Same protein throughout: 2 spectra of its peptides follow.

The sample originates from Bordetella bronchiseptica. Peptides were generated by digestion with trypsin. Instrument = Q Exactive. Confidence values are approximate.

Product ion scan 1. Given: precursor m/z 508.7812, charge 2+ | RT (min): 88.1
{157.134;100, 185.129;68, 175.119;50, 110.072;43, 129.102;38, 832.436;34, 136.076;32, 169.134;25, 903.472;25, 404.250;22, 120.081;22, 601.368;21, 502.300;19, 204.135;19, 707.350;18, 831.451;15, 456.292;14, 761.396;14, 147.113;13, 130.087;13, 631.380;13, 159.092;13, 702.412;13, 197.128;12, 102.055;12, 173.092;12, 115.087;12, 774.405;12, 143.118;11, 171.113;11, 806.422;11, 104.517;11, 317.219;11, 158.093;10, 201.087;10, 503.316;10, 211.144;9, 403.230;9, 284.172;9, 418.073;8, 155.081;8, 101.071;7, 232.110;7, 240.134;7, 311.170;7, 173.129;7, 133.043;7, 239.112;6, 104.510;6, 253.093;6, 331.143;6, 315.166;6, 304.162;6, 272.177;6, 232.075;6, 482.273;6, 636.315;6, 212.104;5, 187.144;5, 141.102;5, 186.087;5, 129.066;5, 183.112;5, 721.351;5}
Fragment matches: y1 +R 175.119, y2 +E 304.162, y3 +V 403.230, y4 +V 502.300, y5 +V 601.368, y6 +C[+57.0215] 761.396, y7 +A 832.436, y8 +A 903.472, b2 +IA 185.129, y1-NH3 158.093, a2 157.134, internal AC[+57.0215]V 331.143, immonium E 102.055, immonium C(cam) 133.043
Best hit: IAAC[+57.0215]VVVER (near certain, 99%)
Probably co-isolated: LAEAGAVSLGK, charge 2, m/z 508.29; its peaks: y1 147.113, y2 204.135, y3 317.219, y4 404.250, y5 503.316, y7 631.380, y8 702.412

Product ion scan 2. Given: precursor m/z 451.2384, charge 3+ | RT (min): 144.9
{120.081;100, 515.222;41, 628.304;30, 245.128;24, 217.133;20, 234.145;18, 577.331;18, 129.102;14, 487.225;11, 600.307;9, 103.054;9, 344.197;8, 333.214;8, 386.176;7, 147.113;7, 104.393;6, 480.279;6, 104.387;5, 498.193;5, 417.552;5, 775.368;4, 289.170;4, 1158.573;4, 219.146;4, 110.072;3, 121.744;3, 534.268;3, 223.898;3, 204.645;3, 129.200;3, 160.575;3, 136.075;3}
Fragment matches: y1 +K 147.113, y2 +S 234.145, y3 +V 333.214, y4 +F 480.279, y5 +P 577.331, y5^2 289.170, b3 +NRD 386.176, b4 +E 515.222, b5 +L 628.304, b6 +F 775.368, y1-H2O 129.102, b4-NH3 498.193, a4 487.225, a5 600.307, internal FP-CO 217.133, internal FP 245.128, internal PFV 344.197, immonium F 120.081
Best hit: NRDELFPFVSK (near certain, 99%)

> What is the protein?
GTPase Era (era, Q7WD33).

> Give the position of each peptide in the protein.
NRDELFPFVSK (130-140), IAACVVVER (229-237).

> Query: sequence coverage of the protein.
Residues covered: 20; residues in the protein: 296; coverage: 7%.